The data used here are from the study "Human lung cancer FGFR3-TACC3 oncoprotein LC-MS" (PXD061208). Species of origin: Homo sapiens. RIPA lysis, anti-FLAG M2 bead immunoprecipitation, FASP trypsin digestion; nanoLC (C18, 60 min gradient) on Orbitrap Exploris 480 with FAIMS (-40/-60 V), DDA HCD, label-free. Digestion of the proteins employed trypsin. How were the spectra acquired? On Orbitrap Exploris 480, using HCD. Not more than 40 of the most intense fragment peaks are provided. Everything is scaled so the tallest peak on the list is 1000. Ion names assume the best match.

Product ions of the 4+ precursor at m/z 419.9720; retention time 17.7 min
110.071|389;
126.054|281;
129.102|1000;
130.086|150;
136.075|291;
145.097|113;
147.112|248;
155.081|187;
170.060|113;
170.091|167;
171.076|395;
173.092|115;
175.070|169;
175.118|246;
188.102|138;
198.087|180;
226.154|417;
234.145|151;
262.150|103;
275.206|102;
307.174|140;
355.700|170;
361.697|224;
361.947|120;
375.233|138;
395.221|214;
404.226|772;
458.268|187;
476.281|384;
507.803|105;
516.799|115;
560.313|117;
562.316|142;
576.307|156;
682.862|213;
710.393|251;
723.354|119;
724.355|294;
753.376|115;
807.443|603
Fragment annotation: 110.07 immonium H, 155.08 int PG, 175.12 y1, 188.10 a2, 198.09 b2-H2O, 226.15 int PK, 262.15 y2, 307.17 y5^2, 355.70 y6^2, 375.23 y3, 395.22 y7-H2O^2, 404.23 y7^2, 458.27 y4-H2O, 476.28 y4, 516.80 y9^2, 560.31 y10^2, 682.86 y13^2, 710.39 y6, 807.44 y7
Best match: QSPGSTSPKPPHTLSR
Reliability: confident, 99%
Could also be: none in contention
Modifications: none
Chemical formula: C71H117N23O24
Precursor error: -3.1 ppm
Intensity explained: 52%
Protein: Ribosomal RNA-processing protein 8 (RRP8, O43159)
Location: 170-185